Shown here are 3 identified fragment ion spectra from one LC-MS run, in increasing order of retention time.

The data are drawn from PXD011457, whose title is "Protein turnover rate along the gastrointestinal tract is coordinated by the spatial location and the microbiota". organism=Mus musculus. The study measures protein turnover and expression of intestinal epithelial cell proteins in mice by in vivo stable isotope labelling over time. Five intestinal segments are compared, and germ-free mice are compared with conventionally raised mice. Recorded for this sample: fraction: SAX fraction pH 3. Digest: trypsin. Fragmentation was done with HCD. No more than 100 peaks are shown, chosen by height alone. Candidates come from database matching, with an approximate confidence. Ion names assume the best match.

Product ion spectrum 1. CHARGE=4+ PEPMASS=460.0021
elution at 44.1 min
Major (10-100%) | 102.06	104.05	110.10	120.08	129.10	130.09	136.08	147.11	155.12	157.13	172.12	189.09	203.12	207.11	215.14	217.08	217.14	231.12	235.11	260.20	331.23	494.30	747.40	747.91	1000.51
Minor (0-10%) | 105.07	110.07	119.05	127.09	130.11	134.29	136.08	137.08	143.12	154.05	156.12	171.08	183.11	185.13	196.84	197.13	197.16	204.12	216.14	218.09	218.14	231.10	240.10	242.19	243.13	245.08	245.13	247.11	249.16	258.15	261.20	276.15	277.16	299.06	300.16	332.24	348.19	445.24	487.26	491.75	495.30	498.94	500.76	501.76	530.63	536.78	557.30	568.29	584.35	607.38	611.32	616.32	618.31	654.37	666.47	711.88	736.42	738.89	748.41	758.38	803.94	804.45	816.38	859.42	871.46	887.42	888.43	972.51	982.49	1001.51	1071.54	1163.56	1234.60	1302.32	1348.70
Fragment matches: 136.08 is imm Y, 147.11 is y(1), 130.09 is y(1)-NH3, 129.10 is y(1)-H2O, 203.12 is a(2), 217.14 is ML-CO internal, 104.05 is imm M, 260.20 is y(2), 331.23 is y(3), 494.30 is y(4), 157.13 is LA-CO internal, 231.12 is b(2), 235.11 is YA internal, 747.91 is y(13)++ isotope, 102.06 is imm E, 747.40 is y(13)++, 215.14 is EL-CO internal, 207.11 is YA-CO internal, 245.13 is ML internal, 243.13 is EL internal, 804.45 is y(14)++ isotope, 185.13 is LA internal, 607.38 is y(5), 348.19 is LYA internal, 249.16 is LY-CO internal, 803.94 is y(14)++, 137.08 is imm Y isotope, 218.14 is ML-CO internal isotope, 242.19 is y(2)-H2O, 711.88 is y(12)++, 277.16 is LY internal, 495.30 is y(4) isotope, 332.24 is y(3) isotope, 654.37 is y(11)++, 204.12 is a(2) isotope, 130.11 is y(1)-H2O isotope, 748.41 is y(13)++ 2nd isotope, 736.42 is y(6), 261.20 is y(2) isotope, 300.16 is LAD internal, 231.10 is TE internal, 738.89 is y(13)-NH3++, 216.14 is EL-CO internal isotope
Sequence: VMLADRKGTEELYAIK - confident, 99%

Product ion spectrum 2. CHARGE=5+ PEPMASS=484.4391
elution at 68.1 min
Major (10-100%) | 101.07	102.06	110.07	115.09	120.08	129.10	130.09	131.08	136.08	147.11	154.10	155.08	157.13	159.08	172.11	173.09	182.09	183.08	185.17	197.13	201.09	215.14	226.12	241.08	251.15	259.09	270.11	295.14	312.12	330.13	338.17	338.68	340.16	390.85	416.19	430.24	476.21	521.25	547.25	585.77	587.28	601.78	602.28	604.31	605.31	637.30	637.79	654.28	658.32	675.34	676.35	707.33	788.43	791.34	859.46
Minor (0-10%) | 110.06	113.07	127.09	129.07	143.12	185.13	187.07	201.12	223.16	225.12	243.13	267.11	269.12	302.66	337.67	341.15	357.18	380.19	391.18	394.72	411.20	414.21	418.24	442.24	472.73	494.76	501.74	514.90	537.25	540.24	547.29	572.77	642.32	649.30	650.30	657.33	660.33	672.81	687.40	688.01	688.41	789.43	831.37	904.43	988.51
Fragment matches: 675.34 is y(6), 604.31 is y(5), 110.07 is imm H, 102.06 is imm E, 131.08 is AS-CO internal, 129.10 is y(1)-H2O, 676.35 is y(6) isotope, 159.08 is AS internal, 788.43 is y(7), 147.11 is y(1), 338.17 is y(6)++, 605.31 is y(5) isotope, 130.09 is y(1)-NH3, 157.13 is AL-CO internal, 183.08 is b(2)-NH3, 215.14 is EL-CO internal, 201.09 is AE internal, 340.16 is b(4)-H2O, 859.46 is y(8), 658.32 is y(6)-NH3, 585.77 is b(11)-H2O++, 173.09 is AE-CO internal, 182.09 is b(2)-H2O, 101.07 is a(1), 521.25 is b(10)-H2O++, 330.13 is EEA internal, 707.33 is b(13)-NH3++, 251.15 is HI internal, 791.34 is b(8)-H2O, 259.09 is EE internal, 654.28 is b(7)-H2O, 172.11 is a(2), 312.12 is EEA-H2O internal, 587.28 is y(5)-NH3, 270.11 is b(3)-NH3, 338.68 is y(6)++ isotope, 430.24 is y(8)++, 241.08 is EE-H2O internal, 302.66 is y(5)++, 540.24 is b(6)-H2O, 129.07 is AG internal, 657.33 is y(6)-H2O, 988.51 is y(9), 494.76 is y(9)++, 185.13 is AL internal, 223.16 is HI-CO internal, 789.43 is y(7) isotope, 411.20 is b(5)-H2O, 380.19 is IHE internal, 418.24 is y(3), 225.12 is EL-H2O internal, 904.43 is b(9)-H2O, 394.72 is y(7)++, 547.29 is y(4), 267.11 is HE internal, 187.07 is GE internal, 642.32 is b(12)-H2O++, 341.15 is b(4)-NH3, 414.21 is AGER internal, 269.12 is b(3)-H2O, 243.13 is EL internal
Sequence: QASAAENHIHELEEALAGERDK - probable, 90%

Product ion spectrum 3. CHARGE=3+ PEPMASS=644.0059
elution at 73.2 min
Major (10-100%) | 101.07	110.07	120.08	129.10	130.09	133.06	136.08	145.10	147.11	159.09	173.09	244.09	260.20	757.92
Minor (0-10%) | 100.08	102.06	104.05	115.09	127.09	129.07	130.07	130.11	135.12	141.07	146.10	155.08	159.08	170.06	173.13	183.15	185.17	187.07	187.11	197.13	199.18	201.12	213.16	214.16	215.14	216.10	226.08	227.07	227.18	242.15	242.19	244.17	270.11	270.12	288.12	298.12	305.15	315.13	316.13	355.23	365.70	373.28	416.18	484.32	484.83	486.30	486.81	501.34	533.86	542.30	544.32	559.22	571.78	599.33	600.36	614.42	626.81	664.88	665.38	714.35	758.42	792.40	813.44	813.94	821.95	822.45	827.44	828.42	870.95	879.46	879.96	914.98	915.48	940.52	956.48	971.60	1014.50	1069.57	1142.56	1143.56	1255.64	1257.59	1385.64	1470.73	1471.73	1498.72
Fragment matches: 145.10 is a(2), 173.09 is b(2), 129.10 is y(1)-H2O, 147.11 is y(1), 101.07 is imm Q, 130.09 is y(1)-NH3, 260.20 is y(2), 244.09 is DQ internal, 159.09 is imm W, 757.92 is y(12)++, 288.12 is b(3), 373.28 is y(3), 664.88 is y(11)++, 879.46 is y(14)++, 879.96 is y(14)++ isotope, 758.42 is y(12)++ isotope, 600.36 is y(10)++, 813.44 is y(13)-NH3++, 102.06 is imm E, 242.15 is IQ internal, 199.18 is LL-CO internal, 501.34 is y(4), 242.19 is y(2)-H2O, 316.13 is WE internal, 665.38 is y(11)++ isotope, 813.94 is y(13)-NH3++ isotope, 155.08 is b(2)-H2O, 146.10 is a(2) isotope, 484.32 is y(4)-NH3, 187.07 is AD internal, 270.11 is b(3)-H2O, 486.30 is y(8)++, 201.12 is SI internal, 315.13 is ADQ internal, 821.95 is y(13)++, 173.13 is SI-CO internal, 971.60 is y(8), 355.23 is IQL internal, 216.10 is DQ-CO internal, 870.95 is y(14)-NH3++, 214.16 is IQ-CO internal, 822.45 is y(13)++ isotope, 298.12 is WE-H2O internal, 914.98 is y(15)++, 559.22 is DQWE internal, 915.48 is y(15)++ isotope, 159.08 is AD-CO internal, 227.18 is LL internal, 416.18 is b(4), 486.81 is y(8)++ isotope, 614.42 is y(5), 130.11 is y(1)-H2O isotope
Sequence: TADQWEIDRNSIQLLK - confident, 99%